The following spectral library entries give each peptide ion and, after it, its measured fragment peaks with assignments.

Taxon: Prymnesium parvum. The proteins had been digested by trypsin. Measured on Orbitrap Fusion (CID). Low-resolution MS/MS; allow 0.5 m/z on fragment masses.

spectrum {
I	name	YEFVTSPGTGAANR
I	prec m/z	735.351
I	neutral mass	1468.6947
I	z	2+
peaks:
265.13:7.1 "a2";
293.13:13.7 "b2";
360.19:5.2 "y3";
440.23:15.8 "b3";
441.18:9.2;
488.39:8.3 "y5";
511.25:10.6 "a4";
523.23:5.2;
539.21:22.0 "b4";
589.29:21.2 "y6";
622.25:11.8 "b5-H2O";
640.26:17.7 "b5";
641.26:7.3 "b5 iso1";
646.39:5.3 "y7";
678.47:6.5;
691.28:7.1;
699.37:4.7 "a6";
699.85:4.8;
700.24:4.8;
704.41:4.3;
709.37:33.2 "b6-H2O";
710.16:5.1;
710.47:7.3;
713.54:5.6;
717.21:20.1;
717.79:19.6;
718.51:6.9;
723.52:8.5;
726.29:30.4 "parent-H2O++";
726.87:20.8;
727.32:26.8 "b6";
728.30:5.2 "b6 iso1";
743.42:100.0 "y8";
744.38:30.6 "y8 iso1";
830.37:43.3 "y9";
831.47:22.5 "y9 iso1";
931.55:58.9 "y10";
932.49:23.5 "y10 iso1";
1030.44:14.5 "y11";
1177.59:6.1 "y12"
}
Probability: 99%

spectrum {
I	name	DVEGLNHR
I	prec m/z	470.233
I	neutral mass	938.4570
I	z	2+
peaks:
175.13:10.8 "y1";
187.13:97.9 "a2";
198.11:5.6 "b2-NH3";
200.06:9.1;
215.15:42.4 "b2";
284.20:7.0;
298.66:9.0 "y5++";
312.28:12.5 "y2";
342.16:7.3;
344.18:12.9 "b3";
354.15:50.3;
357.27:8.3;
363.22:55.8 "y6++";
369.29:6.2;
378.14:6.4;
401.16:14.9 "b4";
406.27:6.1;
412.70:38.7 "y7++";
413.18:5.1;
417.64:7.7;
425.19:7.5;
426.21:55.4 "y3";
434.11:8.9;
437.83:7.0;
448.19:10.8;
452.17:37.7;
452.73:13.2;
453.22:36.9;
460.69:29.4;
461.20:96.7 "parent-H2O++";
461.71:52.0;
486.29:9.7 "a5";
514.26:8.7 "b5";
526.29:5.6;
539.26:11.4 "y4";
596.34:87.6 "y5";
725.44:100.0 "y6";
740.40:17.2;
755.35:7.0;
765.33:9.6 "b7"
}
Probability: 99%

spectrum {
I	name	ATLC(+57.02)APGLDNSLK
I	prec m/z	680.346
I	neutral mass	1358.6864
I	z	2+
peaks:
268.13:7.6 "b3-H2O";
270.22:3.6;
288.24:4.0;
303.17:5.1;
316.17:4.2;
408.26:5.1;
418.10:4.3;
428.49:3.6;
446.23:7.9 "b4";
461.24:4.1 "y4";
489.31:3.6 "a5";
499.27:27.6 "b5-H2O";
500.21:5.5;
517.23:29.4 "b5";
518.19:5.6 "b5 iso1";
528.31:5.6;
537.81:5.2 "y10++";
576.30:15.6 "y5";
587.46:5.2;
588.30:5.6;
594.24:15.7 "y11++";
594.79:11.5;
606.37:5.7;
644.73:4.5;
662.49:9.2;
662.98:4.7;
668.59:5.0;
671.38:25.0;
671.84:18.5;
784.33:4.1 "b8";
843.51:100.0 "y8";
844.49:29.9 "y8 iso1";
862.89:5.4;
873.62:7.0;
914.54:37.2 "y9";
915.31:8.9;
943.48:6.1;
944.54:4.6;
1074.51:19.8 "y10";
1075.58:10.6 "y10 iso1"
}
Probability: 99%